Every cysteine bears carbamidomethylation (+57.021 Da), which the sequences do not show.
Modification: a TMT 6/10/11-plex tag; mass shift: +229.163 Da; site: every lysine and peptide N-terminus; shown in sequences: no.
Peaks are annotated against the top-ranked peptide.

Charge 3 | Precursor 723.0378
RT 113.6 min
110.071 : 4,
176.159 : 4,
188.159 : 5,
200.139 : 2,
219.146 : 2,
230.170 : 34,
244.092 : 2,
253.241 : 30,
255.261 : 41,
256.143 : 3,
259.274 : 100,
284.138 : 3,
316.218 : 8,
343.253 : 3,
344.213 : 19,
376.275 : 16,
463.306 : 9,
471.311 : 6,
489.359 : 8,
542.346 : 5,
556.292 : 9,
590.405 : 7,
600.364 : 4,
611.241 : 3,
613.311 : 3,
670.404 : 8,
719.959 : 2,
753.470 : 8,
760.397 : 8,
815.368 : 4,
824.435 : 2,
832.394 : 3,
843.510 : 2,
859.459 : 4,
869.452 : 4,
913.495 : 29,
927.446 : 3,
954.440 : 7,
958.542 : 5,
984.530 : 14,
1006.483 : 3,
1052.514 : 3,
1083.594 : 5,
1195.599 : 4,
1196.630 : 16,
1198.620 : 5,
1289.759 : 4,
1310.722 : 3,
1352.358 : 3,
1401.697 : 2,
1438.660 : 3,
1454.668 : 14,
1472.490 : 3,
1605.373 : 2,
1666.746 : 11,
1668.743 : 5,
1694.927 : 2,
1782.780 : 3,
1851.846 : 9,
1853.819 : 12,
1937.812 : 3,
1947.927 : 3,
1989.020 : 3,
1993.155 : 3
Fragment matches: whole tag (230.170), a1 (316.218), b1 (344.213), y1 (376.275), y2 (489.359), b3 (556.292), y3 (590.405), b4 (613.311), y4 (753.470), b6 (815.368), y5 (913.495), b7-NH3 (954.440), y7 (1196.630)
Proposed peptide: NPDGSDRPWCYTIK
Match confidence: secure
Next best: none in contention
Modified residues: only the fixed ones
Formula: C90[13C]8H149N23[15N]2O28S
Calculated mass: 2166.0934 Da
Mass error: -0.8 ppm
Share of listed intensity explained: 30%
Cleavages seen: 10 of 13
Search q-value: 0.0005
Neutral mass: 2166.092 Da
Order not fixed by the main ion series: P2-D3, S5-D6, P8-W9

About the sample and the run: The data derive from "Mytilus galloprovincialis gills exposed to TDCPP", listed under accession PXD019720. Derived from Mytilus galloprovincialis. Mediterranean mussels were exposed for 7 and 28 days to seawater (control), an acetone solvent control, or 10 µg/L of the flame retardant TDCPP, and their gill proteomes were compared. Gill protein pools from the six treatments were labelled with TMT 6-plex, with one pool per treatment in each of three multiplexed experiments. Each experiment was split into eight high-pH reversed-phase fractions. Conditions of this sample: run type: fraction series; material: gills; mixed conditions: control, solvent control (acetone) and TDCPP 10 µg/L at 7 and 28 days; extract: high pH reversed-phase peptide fraction; fraction: fraction 5. Digestion: trypsin. Spectra from LTQ Orbitrap Elite.